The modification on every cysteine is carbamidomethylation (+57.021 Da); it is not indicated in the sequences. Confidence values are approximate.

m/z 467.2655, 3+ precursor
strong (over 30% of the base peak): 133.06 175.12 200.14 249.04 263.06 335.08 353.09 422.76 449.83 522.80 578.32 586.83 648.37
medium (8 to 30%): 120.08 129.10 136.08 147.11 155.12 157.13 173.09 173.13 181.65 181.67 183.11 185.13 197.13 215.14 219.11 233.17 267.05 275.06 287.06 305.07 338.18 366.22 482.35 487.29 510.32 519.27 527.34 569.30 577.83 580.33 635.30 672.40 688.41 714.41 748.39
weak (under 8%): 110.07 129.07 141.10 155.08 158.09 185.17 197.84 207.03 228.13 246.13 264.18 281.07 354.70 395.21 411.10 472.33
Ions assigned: y1 +R at 175.12, y4 +PVR at 527.34, y4²⁺ at 264.18, y6²⁺ +GF at 366.22, y7²⁺ +I at 422.76, y8²⁺ +E at 487.29, y9²⁺ +A at 522.80, y10²⁺ +Q at 586.83, b2 +NL at 228.13, y1-NH3 at 158.09, y4-NH3 at 510.32, y6-NH3 at 714.41, y10-H2O²⁺ at 577.83, y10-NH3²⁺ at 578.32, b3-H2O at 338.18, a2 at 200.14, immonium F at 120.08
Candidate sequences:
- NLQAEIGFPVRR, 99%
PTMs: none; Error: +1.1 ppm; Bond coverage: 7 of 11; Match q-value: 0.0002; Species: Mycobacterium tuberculosis; Order taken from the database: N1-L2, G7-F8, P9-R11

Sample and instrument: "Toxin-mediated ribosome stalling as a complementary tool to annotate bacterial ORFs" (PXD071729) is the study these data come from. Source species: Mycobacterium tuberculosis H37Rv. Proteolytic enzyme: trypsin. Note that the instrument was Orbitrap Eclipse.